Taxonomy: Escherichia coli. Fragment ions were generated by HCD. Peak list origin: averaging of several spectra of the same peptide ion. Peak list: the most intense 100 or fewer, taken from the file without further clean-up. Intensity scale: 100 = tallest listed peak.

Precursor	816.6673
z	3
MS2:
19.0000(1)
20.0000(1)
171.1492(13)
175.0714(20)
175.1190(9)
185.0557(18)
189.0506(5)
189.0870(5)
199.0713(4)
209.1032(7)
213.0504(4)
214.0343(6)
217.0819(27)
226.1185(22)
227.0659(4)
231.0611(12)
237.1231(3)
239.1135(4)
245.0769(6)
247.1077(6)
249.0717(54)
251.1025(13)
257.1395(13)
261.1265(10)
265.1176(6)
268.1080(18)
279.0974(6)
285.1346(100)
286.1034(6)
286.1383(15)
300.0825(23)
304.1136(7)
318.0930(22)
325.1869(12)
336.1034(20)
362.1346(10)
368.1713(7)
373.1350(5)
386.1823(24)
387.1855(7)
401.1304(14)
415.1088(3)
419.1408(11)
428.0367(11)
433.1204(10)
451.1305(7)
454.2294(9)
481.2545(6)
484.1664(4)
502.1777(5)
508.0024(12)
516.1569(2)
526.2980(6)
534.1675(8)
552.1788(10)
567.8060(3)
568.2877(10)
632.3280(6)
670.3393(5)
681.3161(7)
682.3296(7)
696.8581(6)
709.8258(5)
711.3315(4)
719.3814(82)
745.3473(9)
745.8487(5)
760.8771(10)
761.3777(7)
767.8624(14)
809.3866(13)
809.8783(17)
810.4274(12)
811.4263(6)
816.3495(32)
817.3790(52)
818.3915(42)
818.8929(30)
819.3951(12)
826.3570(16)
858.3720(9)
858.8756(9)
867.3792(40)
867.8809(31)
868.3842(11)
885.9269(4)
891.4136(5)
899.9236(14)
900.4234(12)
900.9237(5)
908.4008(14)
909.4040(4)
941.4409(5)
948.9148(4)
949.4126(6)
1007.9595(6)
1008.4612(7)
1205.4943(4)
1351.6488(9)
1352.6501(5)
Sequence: FHTLS(ph)GGKPQVEGAEDYTDSDD (probable) or FHT(ph)LSGGKPQVEGAEDYTDSDD (unlikely)
The fragments leave the site open.
Intensity explained: 57% | Bonds covered: 11 of 21 | Stretches of unproven order: F1-H2, L4-K8, P9-E12, E15-D16
Assignments (first sequence):
189.0870	internal-TD-CO
199.0713	internal-TD-H2O
217.0819	internal-TD
226.1185	internal-PQ
227.0659	internal-ED-H2O
231.0611	y2-H2O
237.1231	internal-YT-CO
239.1135	internal-HT
245.0769	internal-ED
247.1077	internal-YT-H2O
249.0717	y2
251.1025	internal-DY-CO
257.1395	a2
265.1176	internal-YT
279.0974	internal-DY
285.1346	b2
286.1034	internal-TDS-H2O
286.1383	internal-VEG
304.1136	internal-TDS
318.0930	y3-H2O
325.1869	internal-PQV
336.1034	y3
368.1713	b3-H2O
373.1350	internal-GAED
386.1823	b3
387.1855	b3 isotope
419.1408	internal-TDSD
433.1204	y4-H2O
451.1305	y4
454.2294	internal-PQVE
481.2545	b4-H2O
534.1675	y5-H2O
552.1788	y5
567.8060	b11-H3PO4^2
568.2877	b5-H3PO4
632.3280	b12-H3PO4^2
681.3161	b12^2
682.3296	b7-H3PO4
709.8258	b13^2
745.3473	b14^2
745.8487	b14^2 isotope
760.8771	b15-H3PO4^2
761.3777	b15-H3PO4^2 isotope
810.4274	b8-H3PO4
811.4263	b8-H3PO4 isotope
858.3720	b16-H2O^2
858.8756	b16-H2O^2 isotope
867.3792	b16^2
867.8809	b16^2 isotope
868.3842	b16^2 2nd isotope
899.9236	b17-H3PO4^2
900.4234	b17-H3PO4^2 isotope
900.9237	b17-H3PO4^2 2nd isotope
908.4008	b8
909.4040	b8 isotope
948.9148	b17^2
949.4126	b17^2 isotope
1007.9595	b19-H3PO4^2
1008.4612	b19-H3PO4^2 isotope